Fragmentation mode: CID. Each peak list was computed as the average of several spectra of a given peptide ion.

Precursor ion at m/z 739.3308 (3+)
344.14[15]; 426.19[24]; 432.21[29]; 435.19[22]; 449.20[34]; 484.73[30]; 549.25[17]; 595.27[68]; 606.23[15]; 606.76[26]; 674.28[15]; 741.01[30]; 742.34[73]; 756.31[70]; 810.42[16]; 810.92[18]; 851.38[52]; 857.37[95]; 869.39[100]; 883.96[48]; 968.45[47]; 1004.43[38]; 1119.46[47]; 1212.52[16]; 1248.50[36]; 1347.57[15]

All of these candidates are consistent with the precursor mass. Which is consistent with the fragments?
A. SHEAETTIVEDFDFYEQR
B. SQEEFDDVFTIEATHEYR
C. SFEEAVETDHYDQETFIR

A. Count of matched b and y ions: 17 for A, 0 for B and 0 for C.

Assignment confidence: 99%
Marked peaks: 344.14: int. VED, 426.19: b8-H2O++, 432.21: y3, 435.19: b8++, 484.73: b9++, 549.25: b10++, 595.27: y4, 606.76: b11++, 674.28: y10++, 742.34: y5, 756.31: b7, 851.38: b8-H2O, 857.37: y6, 869.39: b8, 968.45: b9, 1004.43: y7, 1119.46: y8, 1212.52: b11, 1248.50: y9, 1347.57: y10